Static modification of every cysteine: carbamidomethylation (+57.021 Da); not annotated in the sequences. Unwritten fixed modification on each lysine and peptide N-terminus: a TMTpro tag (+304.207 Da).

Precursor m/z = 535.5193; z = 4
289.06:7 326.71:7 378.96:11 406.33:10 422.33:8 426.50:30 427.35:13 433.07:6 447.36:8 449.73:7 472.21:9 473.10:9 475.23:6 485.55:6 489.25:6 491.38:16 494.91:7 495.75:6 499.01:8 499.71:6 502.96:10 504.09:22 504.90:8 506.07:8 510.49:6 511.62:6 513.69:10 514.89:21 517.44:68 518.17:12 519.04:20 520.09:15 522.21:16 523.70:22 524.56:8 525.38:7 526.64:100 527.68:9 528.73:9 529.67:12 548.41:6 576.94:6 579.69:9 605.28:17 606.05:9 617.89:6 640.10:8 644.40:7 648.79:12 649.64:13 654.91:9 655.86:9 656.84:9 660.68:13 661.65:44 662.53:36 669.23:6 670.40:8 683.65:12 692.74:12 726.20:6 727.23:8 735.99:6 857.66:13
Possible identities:
  KDEGGGGSSSQDHGGR [0.99]
Mass error: -5.4 ppm | Matched intensity: 11% | Bonds covered: 6 of 15 | Source protein: G patch domain-containing protein 8 (GPATCH8, Q9UKJ3) | Location: 769-784 | Taxon: Homo sapiens | Observed mass: 2138.048 Da | Order not shown by the fragments: K1-D2, G4-S8, Q11-D12, G14-R16
Fragment annotation: b3^2 at 491.38 | b12^2 at 857.66 | b8^2 at 648.79 | b9^2 or y15-H2O^2 at 692.74 | y13^2 at 579.69 | y8^2 at 422.33 | y3 at 289.06 | y14^2 at 644.40 | y6 at 669.23 | b10^2 at 735.99

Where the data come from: Sampled organism(s): Homo sapiens. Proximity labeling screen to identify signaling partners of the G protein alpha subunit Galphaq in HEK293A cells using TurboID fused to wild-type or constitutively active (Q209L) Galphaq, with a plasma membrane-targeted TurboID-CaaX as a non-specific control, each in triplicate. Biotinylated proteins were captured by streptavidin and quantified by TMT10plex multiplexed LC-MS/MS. Recorded for this sample: strain: HEK293A; material: cells; extract: streptavidin pulldown of biotinylated proteins; multiplexed conditions: Galphaq(Q209L)-TurboID, Galphaq(wild type)-TurboID, TurboID-CaaX control. The enzyme used for digestion was trypsin. The measurements used Orbitrap Fusion as the mass spectrometer and CID for fragmentation. The fragment scans are low resolution (about ±0.5 m/z).